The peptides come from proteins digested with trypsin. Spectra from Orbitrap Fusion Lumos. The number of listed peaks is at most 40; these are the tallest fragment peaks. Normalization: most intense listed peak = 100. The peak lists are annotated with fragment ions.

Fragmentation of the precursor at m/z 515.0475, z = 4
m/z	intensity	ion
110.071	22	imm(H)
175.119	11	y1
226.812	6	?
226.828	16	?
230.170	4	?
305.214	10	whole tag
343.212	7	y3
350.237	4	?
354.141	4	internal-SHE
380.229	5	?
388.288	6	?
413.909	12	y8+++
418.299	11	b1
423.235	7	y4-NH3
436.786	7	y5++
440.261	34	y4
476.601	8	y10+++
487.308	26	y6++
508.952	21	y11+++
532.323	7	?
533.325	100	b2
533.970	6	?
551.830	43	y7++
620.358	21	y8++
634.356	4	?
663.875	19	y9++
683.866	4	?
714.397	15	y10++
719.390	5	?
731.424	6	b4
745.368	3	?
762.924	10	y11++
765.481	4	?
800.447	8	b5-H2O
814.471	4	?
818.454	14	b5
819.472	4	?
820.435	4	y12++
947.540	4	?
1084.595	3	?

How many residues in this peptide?
Residue count: 13.

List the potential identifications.
[+304.2071]-LDPTSHETK[+304.2071]PPAR [secure, 99%]

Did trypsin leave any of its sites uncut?
No missed sites.

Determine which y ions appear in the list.
y1, y3, y4, y5, y6, y7, y8, y9, y10, y11 and y12.

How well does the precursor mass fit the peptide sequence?
+2.3 ppm, based on a calculated m/z of 515.0463.

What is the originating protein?
DNA topoisomerase 1 (topA, Q6MP96), residues 482 to 494.